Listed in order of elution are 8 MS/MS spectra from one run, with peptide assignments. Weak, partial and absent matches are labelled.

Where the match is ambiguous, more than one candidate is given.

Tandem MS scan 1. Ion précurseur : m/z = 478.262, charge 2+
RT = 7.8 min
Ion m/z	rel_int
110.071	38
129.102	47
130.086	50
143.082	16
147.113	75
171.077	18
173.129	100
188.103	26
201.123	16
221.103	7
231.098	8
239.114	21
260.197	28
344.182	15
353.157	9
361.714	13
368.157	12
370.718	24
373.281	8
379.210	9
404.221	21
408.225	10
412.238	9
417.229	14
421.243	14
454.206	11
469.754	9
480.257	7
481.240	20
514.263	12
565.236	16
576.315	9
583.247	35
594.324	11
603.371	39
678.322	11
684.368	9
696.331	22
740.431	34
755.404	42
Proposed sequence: (pyro)-QGREELIK
ID confidence: 70%
Lower-ranked matches: none
Observed mass: 954.509 Da
Annotation:
147.113: y1
130.086: y1-NH3
129.102: y1-H2O
583.247: b5
260.197: y2
696.331: b6
565.236: b5-H2O
454.206: b4
678.322: b6-H2O
469.754: prec-NH3++
373.281: y3

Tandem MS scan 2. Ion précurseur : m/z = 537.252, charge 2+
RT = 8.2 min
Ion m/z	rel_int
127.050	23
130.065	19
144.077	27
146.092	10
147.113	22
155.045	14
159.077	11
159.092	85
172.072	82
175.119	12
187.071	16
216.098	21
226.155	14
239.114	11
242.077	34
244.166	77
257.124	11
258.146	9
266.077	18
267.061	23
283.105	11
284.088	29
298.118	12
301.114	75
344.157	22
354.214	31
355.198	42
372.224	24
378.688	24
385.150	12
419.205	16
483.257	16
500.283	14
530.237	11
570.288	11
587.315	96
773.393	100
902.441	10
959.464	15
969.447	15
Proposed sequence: unidentified
Observed mass: 1072.489 Da

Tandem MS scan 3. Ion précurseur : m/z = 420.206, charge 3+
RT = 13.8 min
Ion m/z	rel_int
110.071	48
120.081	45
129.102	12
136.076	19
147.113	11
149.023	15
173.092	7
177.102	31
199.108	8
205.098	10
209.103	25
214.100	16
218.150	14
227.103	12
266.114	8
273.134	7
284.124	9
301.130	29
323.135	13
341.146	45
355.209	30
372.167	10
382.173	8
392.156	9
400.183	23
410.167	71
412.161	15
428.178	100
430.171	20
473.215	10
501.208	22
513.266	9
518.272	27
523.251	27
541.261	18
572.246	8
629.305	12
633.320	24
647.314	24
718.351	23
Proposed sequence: unassigned
Observed mass: 1257.596 Da

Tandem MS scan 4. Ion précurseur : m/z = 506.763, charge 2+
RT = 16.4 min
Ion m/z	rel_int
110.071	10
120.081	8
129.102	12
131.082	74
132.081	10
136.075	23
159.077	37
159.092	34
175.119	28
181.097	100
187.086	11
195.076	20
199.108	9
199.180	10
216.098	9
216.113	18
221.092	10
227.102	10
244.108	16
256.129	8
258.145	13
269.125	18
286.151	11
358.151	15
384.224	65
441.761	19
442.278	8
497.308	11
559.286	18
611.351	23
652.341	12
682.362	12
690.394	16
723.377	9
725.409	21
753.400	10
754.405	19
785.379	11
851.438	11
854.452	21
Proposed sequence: unassigned
Observed mass: 1011.511 Da

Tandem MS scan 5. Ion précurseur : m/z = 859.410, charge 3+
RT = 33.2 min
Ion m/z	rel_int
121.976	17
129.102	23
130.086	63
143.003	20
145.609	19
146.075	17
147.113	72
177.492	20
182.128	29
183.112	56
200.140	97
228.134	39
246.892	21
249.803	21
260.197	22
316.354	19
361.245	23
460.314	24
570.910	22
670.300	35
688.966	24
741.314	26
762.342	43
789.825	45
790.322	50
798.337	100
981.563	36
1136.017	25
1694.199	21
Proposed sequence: no peptide assigned
Observed mass: 2575.208 Da

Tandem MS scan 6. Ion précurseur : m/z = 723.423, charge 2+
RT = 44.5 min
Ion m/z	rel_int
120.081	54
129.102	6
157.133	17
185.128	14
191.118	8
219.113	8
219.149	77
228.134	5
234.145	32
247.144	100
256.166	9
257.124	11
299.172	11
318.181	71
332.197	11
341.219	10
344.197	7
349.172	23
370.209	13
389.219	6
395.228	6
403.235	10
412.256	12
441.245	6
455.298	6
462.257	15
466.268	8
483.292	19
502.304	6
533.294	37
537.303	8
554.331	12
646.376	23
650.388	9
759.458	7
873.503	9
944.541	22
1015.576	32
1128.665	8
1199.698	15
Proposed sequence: VFALAANLIAIDSK
ID confidence: 99%
Lower-ranked matches: none
Formula: C67H112N16O19
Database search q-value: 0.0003
Observed mass: 1444.831 Da
Order not fixed by the main ion series: V1-F2, S13-K14
Annotation:
247.144: b2
219.149: a2
318.181: b3
120.081: imm. F
533.294: y5
1015.576: y10
234.145: y2
349.172: y3
646.376: y6
944.541: y9
157.133: int AL-CO
1199.698: y12
462.257: y4
185.128: int AL
370.209: int LAAN
412.256: int ANLI
299.172: int ANL
257.124: int AAN
332.197: int FAL
403.235: int FALA
341.219: int NLI
256.166: int ALA
873.503: y8
219.113: int FA
1128.665: y11
191.118: int FA-CO
759.458: y7
129.102: y1-H2O
502.304: b5
228.134: int NL

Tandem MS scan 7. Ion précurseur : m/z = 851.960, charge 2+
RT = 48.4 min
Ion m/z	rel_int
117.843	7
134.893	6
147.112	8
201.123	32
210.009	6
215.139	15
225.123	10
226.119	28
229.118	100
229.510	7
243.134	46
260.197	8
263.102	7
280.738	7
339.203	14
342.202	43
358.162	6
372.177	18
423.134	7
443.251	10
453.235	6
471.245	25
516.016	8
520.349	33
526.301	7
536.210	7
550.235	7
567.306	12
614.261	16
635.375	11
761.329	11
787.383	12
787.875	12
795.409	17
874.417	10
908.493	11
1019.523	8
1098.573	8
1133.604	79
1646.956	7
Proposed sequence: none found
Observed mass: 1701.905 Da

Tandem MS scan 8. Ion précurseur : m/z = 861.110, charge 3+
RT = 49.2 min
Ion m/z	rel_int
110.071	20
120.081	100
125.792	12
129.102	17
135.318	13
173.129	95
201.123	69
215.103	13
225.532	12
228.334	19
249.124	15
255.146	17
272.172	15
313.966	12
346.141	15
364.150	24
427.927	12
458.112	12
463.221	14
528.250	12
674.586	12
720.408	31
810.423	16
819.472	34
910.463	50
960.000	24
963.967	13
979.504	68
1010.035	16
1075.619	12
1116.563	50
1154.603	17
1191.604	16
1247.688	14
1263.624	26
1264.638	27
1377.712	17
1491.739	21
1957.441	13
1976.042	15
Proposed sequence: SLFTDVVAEKDLFHC(cam)VSFTLPR
ID confidence: 99%
Lower-ranked matches: none
Formula: C118H181N29O34S
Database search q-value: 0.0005
Observed mass: 2580.308 Da
Order not fixed by the main ion series: S1-L2, F3-V6, A8-E9, D11-L12, S17-L20, P21-R22
Annotation:
120.081: imm. F
173.129: a2
201.123: b2
979.504: y8
1116.563: y9
910.463: y15++
819.472: y7
720.408: y6
1264.638: y10 isotope
1263.624: y10
960.000: y16++
364.150: int FTD
1491.739: y12
110.071: imm. H
255.146: y2-NH3
810.423: y13++
272.172: y2
249.124: int FT
346.141: int FTD-H2O
463.221: int FTDV
215.103: int DV

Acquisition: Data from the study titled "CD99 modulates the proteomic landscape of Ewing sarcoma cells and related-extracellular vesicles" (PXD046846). The sample derives from Homo sapiens. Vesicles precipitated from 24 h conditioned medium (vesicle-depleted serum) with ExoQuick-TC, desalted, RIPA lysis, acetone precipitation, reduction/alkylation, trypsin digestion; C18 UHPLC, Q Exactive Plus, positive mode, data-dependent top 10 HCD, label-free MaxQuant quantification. Experimental condition: strain: TC-71; material: extracellular vesicles from cell culture medium; health: Ewing sarcoma; medium: IMDM with 10% vesicle-depleted fetal bovine serum; time: 24 h conditioning; extract: RIPA lysate, tryptic digest. The proteins were cleaved with trypsin.